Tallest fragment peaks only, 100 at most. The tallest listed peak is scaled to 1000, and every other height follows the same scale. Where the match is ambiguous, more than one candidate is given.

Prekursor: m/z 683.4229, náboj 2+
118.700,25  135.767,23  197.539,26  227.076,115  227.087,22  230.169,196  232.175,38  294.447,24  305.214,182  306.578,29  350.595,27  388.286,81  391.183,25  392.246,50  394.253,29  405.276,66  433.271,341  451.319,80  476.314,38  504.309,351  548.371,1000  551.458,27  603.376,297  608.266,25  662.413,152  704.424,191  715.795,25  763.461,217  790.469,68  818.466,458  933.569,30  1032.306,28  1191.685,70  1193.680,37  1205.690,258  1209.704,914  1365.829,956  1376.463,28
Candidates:
- [TMTpro]-QAVTNPK[TMTpro], confident
Calculated mass: 1364.8273 Da
Error: +2.9 ppm
Explained intensity: 68%
Cleavages seen: 6 of 6
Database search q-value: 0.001
Interpreted peaks:
* 451.319 = y1
* 548.371 = y2
* 662.413 = y3
* 763.461 = y4
* 933.569 = y6
* 433.271 = b1
* 504.309 = b2
* 603.376 = b3
* 704.424 = b4
* 818.466 = b5
* 405.276 = a1
* 476.314 = a2
* 790.469 = a5
* 1365.829 = parent
* 305.214 = cleaved tag

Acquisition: Protease: trypsin. For these measurements the instrument was Orbitrap Exploris 480. The software merged each recognised isotope cluster into one peak at charge 1.